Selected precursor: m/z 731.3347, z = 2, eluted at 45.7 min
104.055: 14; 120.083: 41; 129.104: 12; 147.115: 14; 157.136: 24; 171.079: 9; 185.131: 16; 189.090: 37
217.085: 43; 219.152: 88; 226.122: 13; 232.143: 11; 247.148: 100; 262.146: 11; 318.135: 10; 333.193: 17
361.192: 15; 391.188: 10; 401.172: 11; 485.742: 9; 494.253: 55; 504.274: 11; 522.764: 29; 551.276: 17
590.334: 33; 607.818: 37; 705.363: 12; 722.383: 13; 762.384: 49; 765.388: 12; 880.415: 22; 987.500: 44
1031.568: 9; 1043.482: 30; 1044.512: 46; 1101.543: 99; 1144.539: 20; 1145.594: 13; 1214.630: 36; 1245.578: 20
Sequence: SETTYDNFLEDK
Confidence in the match: 0.99
Formula: C63H92N14O26
Bond coverage: 9 of 11
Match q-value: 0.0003
Taxon: Carnobacterium divergens
Observed mass: 1460.655 Da
Order not shown by the fragments: S1-E2, N7-F8
Peak identities: b2 (217.085) | immonium F (120.083) | a2 (189.090) | y8 (1043.482) | y7 (880.415) | y10 (1245.578) | y9 (1144.539) | y1 (147.115) | y1-H2O (129.104) | y6 (765.388) | b4-H2O (401.172) | y2 (262.146) | y4 (504.274) | y3 (391.188) | b3 (318.135)
Likely also present: FVIGGPQGDSGLTGR, charge 2, m/z 730.89; its peaks: y2 (232.143) | b2 (247.148) | y3 (333.193) | y6 (590.334) | y7 (705.363) | y8 (762.384) | y10 (987.500) | y12 (1101.543) | y13 (1214.630)

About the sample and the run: Sample details: material: bacterial cells; medium: meat simulation medium; time: exponential growth phase. The proteins underwent trypsin digestion. The peptide ions were fragmented by HCD; the mass spectrometer was Q Exactive HF-X.